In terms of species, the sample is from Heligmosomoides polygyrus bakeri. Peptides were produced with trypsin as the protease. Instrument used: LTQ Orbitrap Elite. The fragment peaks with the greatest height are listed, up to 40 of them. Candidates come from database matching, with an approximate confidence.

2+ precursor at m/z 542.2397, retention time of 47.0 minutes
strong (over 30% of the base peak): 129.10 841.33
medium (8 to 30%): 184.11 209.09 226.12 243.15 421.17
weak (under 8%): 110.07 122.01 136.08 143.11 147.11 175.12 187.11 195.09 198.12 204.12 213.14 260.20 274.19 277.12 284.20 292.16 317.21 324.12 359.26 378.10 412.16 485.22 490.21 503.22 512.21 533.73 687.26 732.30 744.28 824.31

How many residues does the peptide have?
9 residues.

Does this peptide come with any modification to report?
Yes. What should be reported: methylthio (MMTS) blocking on C8.

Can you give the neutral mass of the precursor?
1082.465 Da, calculated as (m/z − 1.00728) × 2.

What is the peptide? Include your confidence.
NKPGSFEC(mmts)R
Confidence: 0.99

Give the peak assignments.
175.12 y1; 226.12 b2-NH3; 243.15 b2; 277.12 int(FE); 324.12 y2; 412.16 y7-H2O 2+; 421.17 y7 2+; 485.22 y8 2+; 533.73 parent-NH3 2+; 687.26 y5; 744.28 y6; 824.31 y7-NH3; 841.33 y7

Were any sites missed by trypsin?
Missed sites: 0.